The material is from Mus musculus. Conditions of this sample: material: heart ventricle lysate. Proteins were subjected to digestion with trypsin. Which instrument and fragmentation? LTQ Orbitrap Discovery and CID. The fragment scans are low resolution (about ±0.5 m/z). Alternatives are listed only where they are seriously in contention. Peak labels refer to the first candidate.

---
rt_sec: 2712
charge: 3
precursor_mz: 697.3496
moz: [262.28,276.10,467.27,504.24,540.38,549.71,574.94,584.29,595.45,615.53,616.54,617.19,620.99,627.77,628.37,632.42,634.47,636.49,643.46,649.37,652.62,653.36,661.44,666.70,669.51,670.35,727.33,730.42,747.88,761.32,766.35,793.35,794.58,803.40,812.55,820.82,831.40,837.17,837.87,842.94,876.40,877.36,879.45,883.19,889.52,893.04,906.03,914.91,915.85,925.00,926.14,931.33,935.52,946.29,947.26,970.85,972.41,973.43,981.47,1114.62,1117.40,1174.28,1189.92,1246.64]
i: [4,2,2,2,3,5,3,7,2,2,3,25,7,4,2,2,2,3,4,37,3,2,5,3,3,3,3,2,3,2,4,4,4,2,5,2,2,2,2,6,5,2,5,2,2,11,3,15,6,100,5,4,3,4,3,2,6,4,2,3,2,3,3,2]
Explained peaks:
925.00,y15++
649.37,y16+++
617.19,y15+++
914.91,b15++
972.41,b16++
812.55,y13++
879.45,y7
876.40,y14++
262.28,y2
766.35,y6
747.88,y12++
467.27,b4
ID: (cam)-SPPQEQINM(ox)LLNFKDDK (85%)
Calculated mass: 2089.0150 Da; Mass error: +5.7 ppm; Share of listed intensity explained: 55%; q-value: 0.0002; Protein match: Ryanodine receptor 2 (Ryr2, E9Q401); Protein positions: 1966-1982; Precursor neutral mass: 2089.027 Da